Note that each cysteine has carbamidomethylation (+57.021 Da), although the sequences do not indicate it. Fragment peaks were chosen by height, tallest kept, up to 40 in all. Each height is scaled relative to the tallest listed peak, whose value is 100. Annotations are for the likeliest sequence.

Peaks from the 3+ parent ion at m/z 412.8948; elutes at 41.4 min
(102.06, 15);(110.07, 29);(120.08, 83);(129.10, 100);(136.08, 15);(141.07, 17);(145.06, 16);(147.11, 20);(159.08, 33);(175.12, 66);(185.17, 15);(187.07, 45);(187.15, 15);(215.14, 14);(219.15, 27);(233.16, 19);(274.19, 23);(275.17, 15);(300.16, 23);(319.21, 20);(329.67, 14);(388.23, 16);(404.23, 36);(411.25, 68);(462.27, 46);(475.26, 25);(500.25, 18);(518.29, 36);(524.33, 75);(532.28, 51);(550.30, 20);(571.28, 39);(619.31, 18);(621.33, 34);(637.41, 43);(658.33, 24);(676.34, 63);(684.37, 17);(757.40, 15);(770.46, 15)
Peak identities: 175.12 -> y1 | 274.19 -> y2 | 388.23 -> y3 | 475.26 -> y4 | 532.28 -> y5 | 619.31 -> y6 | 676.34 -> y7 | 462.27 -> b4 | 658.33 -> y7-H2O | 329.67 -> y7-H2O++ | 757.40 -> y8-H2O | 120.08 -> Imm-F
Top candidate: SKFVVGSGSNVR, 99%
Modified residues: none | Chemical formula: C53H89N17O17 | Mass error: +0.3 ppm | Matched intensity: 35% | Backbone bonds with an ion: 8 of 11 | Measured neutral mass: 1235.663 Da
Likely interfering peptide: IVHEAAVSGVAGK, 3+, precursor 413.24. Ions: 147.11 -> y1 | 275.17 -> y3 | 518.29 -> y6 | 550.30 -> b5 | 621.33 -> b6

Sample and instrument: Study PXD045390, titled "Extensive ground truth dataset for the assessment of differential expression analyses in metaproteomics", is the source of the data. Digestion was done with trypsin. Spectra from Orbitrap Exploris 480, fragmentation method HCD.